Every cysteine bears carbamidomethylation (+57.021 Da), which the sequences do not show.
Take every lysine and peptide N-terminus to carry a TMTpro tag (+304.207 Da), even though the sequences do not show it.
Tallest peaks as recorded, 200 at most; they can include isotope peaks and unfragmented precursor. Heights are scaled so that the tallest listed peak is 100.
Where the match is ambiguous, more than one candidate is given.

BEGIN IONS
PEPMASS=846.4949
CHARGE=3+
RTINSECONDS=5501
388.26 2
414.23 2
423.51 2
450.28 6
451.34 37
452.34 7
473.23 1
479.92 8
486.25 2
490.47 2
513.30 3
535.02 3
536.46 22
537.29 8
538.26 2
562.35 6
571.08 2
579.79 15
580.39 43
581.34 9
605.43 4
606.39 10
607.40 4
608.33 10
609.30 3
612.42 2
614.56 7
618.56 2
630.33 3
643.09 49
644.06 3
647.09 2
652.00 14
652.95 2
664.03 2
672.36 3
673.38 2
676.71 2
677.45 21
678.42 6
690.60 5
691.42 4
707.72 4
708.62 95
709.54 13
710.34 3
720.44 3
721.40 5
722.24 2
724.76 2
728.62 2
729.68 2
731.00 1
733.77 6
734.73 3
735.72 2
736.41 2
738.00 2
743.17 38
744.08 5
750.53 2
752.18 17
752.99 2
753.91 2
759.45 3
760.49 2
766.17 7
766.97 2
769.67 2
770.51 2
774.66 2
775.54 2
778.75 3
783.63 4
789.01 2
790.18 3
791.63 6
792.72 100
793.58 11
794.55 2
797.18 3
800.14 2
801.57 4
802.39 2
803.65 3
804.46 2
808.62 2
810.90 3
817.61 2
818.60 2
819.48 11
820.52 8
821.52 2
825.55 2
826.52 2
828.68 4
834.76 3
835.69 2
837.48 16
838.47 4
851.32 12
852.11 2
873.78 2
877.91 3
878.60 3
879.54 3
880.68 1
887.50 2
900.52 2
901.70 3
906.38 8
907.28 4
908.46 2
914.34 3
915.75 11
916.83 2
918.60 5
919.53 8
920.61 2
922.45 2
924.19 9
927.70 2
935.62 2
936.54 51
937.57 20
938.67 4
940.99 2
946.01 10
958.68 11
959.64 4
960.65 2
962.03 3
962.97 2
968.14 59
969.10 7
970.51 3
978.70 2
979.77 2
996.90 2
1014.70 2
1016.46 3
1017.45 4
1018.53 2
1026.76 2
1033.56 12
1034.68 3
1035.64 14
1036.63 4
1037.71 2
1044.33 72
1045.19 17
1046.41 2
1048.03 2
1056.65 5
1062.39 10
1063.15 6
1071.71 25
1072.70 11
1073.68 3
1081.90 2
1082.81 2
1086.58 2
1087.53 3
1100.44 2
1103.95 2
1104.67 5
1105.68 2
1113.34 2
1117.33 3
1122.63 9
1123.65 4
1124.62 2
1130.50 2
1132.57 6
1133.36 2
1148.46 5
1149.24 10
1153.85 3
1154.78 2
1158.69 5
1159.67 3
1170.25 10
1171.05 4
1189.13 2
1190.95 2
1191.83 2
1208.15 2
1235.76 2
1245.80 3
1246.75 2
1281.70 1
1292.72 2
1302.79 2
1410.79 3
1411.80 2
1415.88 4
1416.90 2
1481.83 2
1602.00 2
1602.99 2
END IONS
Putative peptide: STIAPALISSGLSVVEQEK (prob. 99%)
Share of listed intensity explained: 58%
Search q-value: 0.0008
From protein: Gamma-enolase (ENO2, P09104)
Location: 71-89
Organism: Homo sapiens
Observed mass: 2536.463 Da
Peptide ends: one end was not made by the enzyme
Peak assignments: 451.34 = y1, 580.39 = y2, 837.48 = y4, 936.54 = y5, 1035.64 = y6, 1122.63 = y7, 1235.76 = y8, 606.39 = b3, 677.45 = b4, 958.68 = b7, 1071.71 = b8, 536.46 = b8^2, 1158.69 = b9, 579.79 = b9^2, 1245.80 = b10, 652.00 = b11^2, 1415.88 = b12, 708.62 = b12^2, 752.18 = b13^2, 1602.00 = b14, 851.32 = b15^2, 915.75 = b16^2, 1044.33 = b18^2, 819.48 = y4-H2O, 918.60 = y5-H2O, 1104.67 = y7-H2O, 643.09 = b11-H2O^2, 743.17 = b13-H2O^2, 792.72 = b14-H2O^2, 452.34 = y1 M+1, 581.34 = y2 M+1, 607.40 = b3 M+1, 678.42 = b4 M+1, 838.47 = y4 M+1, 937.57 = y5 M+1, 959.64 = b7 M+1, 1036.63 = y6 M+1, 1072.70 = b8 M+1, 1123.65 = y7 M+1, 1159.67 = b9 M+1, 1246.75 = b10 M+1, 1416.90 = b12 M+1, 1602.99 = b14 M+1

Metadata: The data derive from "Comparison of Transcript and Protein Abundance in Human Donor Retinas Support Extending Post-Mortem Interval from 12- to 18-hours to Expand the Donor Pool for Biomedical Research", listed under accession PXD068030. The sample material stems from Homo sapiens. Experimental condition: material: retina (macular punch inferior to fovea); mixed in multiplex: post-mortem interval 12 h and 18 h, 7 donors; fraction: high pH fraction 30% acetonitrile. Cleaved with trypsin. Mass spectrometer: Orbitrap Eclipse. Fragmentation method: CID. Fragment m/z values are accurate only to about 0.5.